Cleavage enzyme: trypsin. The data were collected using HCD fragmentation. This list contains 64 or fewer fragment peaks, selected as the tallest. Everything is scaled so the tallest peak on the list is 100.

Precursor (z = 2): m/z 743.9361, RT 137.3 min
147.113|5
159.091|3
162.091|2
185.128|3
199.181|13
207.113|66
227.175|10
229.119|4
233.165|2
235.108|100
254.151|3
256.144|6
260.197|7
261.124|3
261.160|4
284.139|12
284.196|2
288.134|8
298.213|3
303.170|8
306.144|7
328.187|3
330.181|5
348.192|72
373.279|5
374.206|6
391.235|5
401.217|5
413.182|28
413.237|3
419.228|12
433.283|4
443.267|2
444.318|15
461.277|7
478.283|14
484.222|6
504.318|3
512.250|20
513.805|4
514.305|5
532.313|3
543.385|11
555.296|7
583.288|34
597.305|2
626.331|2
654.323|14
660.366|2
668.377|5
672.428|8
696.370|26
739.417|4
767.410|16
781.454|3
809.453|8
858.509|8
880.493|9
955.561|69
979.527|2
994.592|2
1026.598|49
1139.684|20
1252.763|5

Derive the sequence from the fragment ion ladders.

The 2+ precursor at m/z 743.9361 corresponds to a neutral mass of 1485.858 Da.

y ions read from the C-terminal end; the starting point is water plus a proton (19.018):
y1 147.113: +128.095 = K
y2 260.197: +113.084 = L/I
y3 373.279: +113.082 = L/I
y4 444.318: +71.039 = A
y5 543.385: +99.067 = V
y6 672.428: +129.043 = E
y7 858.509: +186.081 = W
y8 955.561: +97.052 = P
y9 1026.598: +71.037 = A
y10 1139.684: +113.086 = L/I
y11 1252.763: +113.079 = L/I
Whole peptide (MH+) minus the last y ion: 234.10 = possibly A + Y, or F + S, or H + P

Series: b; read from: N-terminus; start: a proton (1.007):
b2 235.108: +234.101 = possibly A + Y, or F + S, or H + P
b3 348.192: +113.084 = L/I
b4 461.277: +113.085 = L/I
b5 532.313: +71.036 = A

Sequence with mass gaps: [234.101 Da]LLAPWEVALLK. Mass does not tell L from I, so L stands for either.

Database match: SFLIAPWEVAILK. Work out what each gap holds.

234.101 Da is SF, whose residues add up to 234.100.
Whole peptide: calculated 1485.860 Da, measured 1485.858.

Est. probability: 99%
Assignments: y1 (147.11); imm W (159.09); IA internal (185.13); LI-CO internal (199.18); a2 (207.11); LI internal (227.18); EV internal (229.12); FL-CO internal (233.17); b2 (235.11); PW-CO internal (256.14); y2 (260.20); FL internal (261.16); PW internal (284.14); VAI internal (284.20); LIA internal (298.21); b3-H2O (330.18); b3 (348.19); y3 (373.28); PWE internal (413.18); EVAI internal (413.24); a4 (433.28); b4-H2O (443.27); y4 (444.32); b4 (461.28); y8 2+ (478.28); APWE internal (484.22); a5 (504.32); PWEV internal (512.25); y9 2+ (513.81); b5-H2O (514.31); b5 (532.31); y5 (543.39); PWEVA internal (583.29); y6 (672.43); PWEVAI internal (696.37); y7 (858.51); y8 (955.56); y9 (1026.60); y10 (1139.68); y11 (1252.76)